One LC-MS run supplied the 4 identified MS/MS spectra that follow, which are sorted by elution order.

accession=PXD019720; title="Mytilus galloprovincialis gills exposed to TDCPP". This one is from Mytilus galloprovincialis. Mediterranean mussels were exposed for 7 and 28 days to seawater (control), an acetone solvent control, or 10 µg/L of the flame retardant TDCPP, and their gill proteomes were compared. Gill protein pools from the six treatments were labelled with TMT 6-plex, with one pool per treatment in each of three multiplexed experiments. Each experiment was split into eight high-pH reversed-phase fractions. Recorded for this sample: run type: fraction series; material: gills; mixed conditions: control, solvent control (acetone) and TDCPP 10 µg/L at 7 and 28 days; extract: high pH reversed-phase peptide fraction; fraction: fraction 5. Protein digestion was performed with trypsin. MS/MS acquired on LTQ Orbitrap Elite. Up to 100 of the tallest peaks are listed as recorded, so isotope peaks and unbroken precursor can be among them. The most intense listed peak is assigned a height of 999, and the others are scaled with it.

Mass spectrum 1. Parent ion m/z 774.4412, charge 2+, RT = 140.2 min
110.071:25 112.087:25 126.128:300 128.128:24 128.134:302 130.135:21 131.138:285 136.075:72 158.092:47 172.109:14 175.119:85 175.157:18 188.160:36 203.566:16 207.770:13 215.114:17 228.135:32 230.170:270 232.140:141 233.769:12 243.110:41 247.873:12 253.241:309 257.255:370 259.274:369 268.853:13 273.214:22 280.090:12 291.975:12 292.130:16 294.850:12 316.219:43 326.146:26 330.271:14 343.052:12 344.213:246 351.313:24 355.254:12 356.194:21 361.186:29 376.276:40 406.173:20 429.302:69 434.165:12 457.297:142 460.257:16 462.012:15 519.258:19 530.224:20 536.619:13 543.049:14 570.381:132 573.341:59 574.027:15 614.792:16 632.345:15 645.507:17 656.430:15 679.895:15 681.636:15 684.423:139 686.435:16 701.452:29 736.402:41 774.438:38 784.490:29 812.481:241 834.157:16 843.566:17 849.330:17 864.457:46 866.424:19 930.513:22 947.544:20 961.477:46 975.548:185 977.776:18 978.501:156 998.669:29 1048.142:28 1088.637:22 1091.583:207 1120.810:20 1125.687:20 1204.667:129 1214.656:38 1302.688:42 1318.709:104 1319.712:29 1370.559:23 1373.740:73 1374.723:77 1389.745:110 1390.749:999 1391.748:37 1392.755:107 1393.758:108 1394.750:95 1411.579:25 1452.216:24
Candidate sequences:
1. [+229.1629]-NILNQYLVEGR (99%)
Assignments: 175.119 = y1, 232.140 = y2, 361.186 = y3, 573.341 = y5, 736.402 = y6, 864.457 = y7, 978.501 = y8, 1091.583 = y9, 1204.667 = y10, 344.213 = b1, 457.297 = b2, 570.381 = b3, 684.423 = b4, 812.481 = b5, 975.548 = b6, 1088.637 = b7, 158.092 = y1-NH3, 215.114 = y2-NH3, 961.477 = y8-NH3, 316.219 = a1, 429.302 = a2, 656.430 = a4, 784.490 = a5, 774.438 = parent^2, 356.194 = int(LNQ), 406.173 = int(NQY), 519.258 = int(LNQY), 112.087 = imm(R-NH3), 136.075 = imm(Y), 230.170 = intact tag, 126.128 = tag reporter, 128.128 = tag reporter, 128.134 = tag reporter, 130.135 = tag reporter, 131.138 = tag reporter

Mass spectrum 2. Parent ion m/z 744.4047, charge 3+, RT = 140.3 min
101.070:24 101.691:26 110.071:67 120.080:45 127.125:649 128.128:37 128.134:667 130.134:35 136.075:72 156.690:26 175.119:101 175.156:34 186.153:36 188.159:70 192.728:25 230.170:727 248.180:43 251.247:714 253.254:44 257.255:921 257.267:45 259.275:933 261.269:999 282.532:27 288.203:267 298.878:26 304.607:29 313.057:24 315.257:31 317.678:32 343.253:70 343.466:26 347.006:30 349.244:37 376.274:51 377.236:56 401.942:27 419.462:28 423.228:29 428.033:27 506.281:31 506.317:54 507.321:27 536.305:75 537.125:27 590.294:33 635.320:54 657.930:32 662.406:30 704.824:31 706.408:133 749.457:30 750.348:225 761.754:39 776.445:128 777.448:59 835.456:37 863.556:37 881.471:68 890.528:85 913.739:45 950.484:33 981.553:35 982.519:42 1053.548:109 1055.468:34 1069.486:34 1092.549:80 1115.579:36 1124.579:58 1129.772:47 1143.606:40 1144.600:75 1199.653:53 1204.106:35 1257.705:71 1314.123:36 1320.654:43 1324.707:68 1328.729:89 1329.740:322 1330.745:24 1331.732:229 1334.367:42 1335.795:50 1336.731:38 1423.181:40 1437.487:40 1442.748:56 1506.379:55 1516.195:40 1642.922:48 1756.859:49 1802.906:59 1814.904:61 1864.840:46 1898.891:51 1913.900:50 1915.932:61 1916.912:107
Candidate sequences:
1. [+229.1629]-FEEDK[+229.1629]AAFEGLC[+57.0215]K[+229.1629] (90%)
Assignments: 376.274 = y1, 536.305 = y2, 706.408 = y4, 835.456 = y5, 982.519 = y6, 1053.548 = y7, 1124.579 = y8, 377.236 = b1, 506.281 = b2, 635.320 = b3, 750.348 = b4, 349.244 = a1, 120.080 = imm(F), 230.170 = intact tag, 127.125 = tag reporter, 128.128 = tag reporter, 128.134 = tag reporter, 130.134 = tag reporter

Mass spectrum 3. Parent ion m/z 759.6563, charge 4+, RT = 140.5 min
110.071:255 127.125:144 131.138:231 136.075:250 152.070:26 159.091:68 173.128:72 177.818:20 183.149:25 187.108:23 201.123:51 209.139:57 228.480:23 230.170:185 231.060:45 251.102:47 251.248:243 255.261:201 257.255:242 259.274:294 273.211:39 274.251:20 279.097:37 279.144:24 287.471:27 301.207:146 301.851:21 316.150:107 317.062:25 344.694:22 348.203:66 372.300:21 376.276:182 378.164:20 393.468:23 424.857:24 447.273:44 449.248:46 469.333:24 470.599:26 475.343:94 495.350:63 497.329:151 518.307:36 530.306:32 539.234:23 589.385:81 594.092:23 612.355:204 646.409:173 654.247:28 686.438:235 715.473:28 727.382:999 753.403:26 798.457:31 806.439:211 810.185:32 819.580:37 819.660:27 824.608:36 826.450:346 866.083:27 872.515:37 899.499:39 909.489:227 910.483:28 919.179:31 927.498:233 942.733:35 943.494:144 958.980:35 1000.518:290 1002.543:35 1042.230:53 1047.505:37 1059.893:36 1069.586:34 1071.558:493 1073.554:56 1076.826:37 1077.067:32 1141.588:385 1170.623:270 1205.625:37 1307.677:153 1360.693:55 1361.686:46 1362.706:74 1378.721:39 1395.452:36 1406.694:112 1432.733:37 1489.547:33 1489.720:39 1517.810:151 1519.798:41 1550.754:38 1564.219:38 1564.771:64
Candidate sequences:
1. [+229.1629]-APVDDVTVDYLTPLHVAGHC[+57.0215]GNVK[+229.1629] (99%)
Assignments: 376.276 = y1, 475.343 = y2, 589.385 = y3, 646.409 = y4, 806.439 = y5, 943.494 = y6, 1000.518 = y7, 1071.558 = y8, 1170.623 = y9, 1307.677 = y10, 1517.810 = y12, 301.207 = b1, 497.329 = b3, 612.355 = b4, 727.382 = b5, 826.450 = b6, 927.498 = b7, 1141.588 = b9, 909.489 = b7-H2O, 273.211 = a1, 469.333 = a3, 798.457 = a6, 899.499 = a7, 173.128 = int(VT-CO), 201.123 = int(VT), 231.060 = int(DD), 251.102 = int(DY-CO), 279.097 = int(DY), 316.150 = int(DVT), 348.203 = int(PLH), 378.164 = int(VDY), 447.273 = int(PLHV), 449.248 = int(TPLH), 518.307 = int(PLHVA), 110.071 = imm(H), 136.075 = imm(Y), 230.170 = intact tag, 127.125 = tag reporter, 131.138 = tag reporter

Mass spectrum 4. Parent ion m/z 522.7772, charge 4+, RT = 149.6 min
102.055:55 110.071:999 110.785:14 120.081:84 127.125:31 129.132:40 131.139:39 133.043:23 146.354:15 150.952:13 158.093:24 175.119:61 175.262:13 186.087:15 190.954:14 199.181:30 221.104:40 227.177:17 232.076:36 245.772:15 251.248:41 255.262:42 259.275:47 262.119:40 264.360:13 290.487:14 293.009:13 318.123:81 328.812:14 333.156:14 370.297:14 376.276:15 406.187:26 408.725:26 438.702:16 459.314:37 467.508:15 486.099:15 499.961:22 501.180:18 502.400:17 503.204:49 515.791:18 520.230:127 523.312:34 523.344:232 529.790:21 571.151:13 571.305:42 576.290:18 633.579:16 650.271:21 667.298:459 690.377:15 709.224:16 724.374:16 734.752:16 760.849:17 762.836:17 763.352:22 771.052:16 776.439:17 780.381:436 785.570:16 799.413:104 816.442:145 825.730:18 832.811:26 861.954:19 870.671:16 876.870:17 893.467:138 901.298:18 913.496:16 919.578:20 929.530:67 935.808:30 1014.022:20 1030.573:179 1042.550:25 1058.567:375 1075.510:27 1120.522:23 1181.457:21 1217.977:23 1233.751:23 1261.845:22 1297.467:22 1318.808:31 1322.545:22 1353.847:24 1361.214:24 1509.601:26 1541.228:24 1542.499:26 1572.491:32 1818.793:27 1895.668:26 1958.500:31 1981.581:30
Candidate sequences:
1. [+229.1629]-RSDLDLEHLLFNAC[+57.0215]R (99%)
Assignments: 175.119 = y1, 406.187 = y3, 520.230 = y4, 667.298 = y5, 780.381 = y6, 893.467 = y7, 816.442 = b5, 408.725 = b5^2, 929.530 = b6, 1058.567 = b7, 529.790 = b7^2, 158.093 = y1-NH3, 318.123 = y2-NH3, 503.204 = y4-NH3, 650.271 = y5-NH3, 763.352 = y6-NH3, 571.305 = b3-NH3, 799.413 = b5-NH3, 1030.573 = a7, 186.087 = int(NA), 199.181 = int(LL-CO), 227.177 = int(LL), 232.076 = int(AC[+57.0215]), 262.119 = int(FN), 333.156 = int(FNA), 102.055 = imm(E), 110.071 = imm(H), 120.081 = imm(F), 133.043 = imm(C(cam)), 127.125 = tag reporter, 129.132 = tag reporter, 131.139 = tag reporter